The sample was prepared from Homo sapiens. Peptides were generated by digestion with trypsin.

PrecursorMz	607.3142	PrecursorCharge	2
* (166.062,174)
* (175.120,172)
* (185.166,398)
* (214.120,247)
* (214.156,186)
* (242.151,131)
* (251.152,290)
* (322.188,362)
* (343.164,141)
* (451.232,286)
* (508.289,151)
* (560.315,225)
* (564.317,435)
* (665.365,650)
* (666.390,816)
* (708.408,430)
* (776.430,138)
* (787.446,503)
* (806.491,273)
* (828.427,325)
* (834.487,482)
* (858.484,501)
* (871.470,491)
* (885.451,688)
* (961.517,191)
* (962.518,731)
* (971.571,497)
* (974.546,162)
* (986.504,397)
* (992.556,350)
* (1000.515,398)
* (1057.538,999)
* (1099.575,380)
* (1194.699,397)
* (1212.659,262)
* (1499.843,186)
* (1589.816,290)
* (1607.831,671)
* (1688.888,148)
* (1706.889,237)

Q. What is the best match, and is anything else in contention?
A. [Carbamidomethyl]-VGEYSLYIGR
Estimated confidence: 0.85

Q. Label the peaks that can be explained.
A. y1 = 175.120; y4 = 508.289; y6 = 708.408; y7 = 871.470; y8 = 1000.515; y9 = 1057.538; b2 = 214.120; b3 = 343.164

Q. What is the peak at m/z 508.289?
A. m/z 508.289 corresponds to y4, i.e. the last 4 residues (YIGR), charge 1+.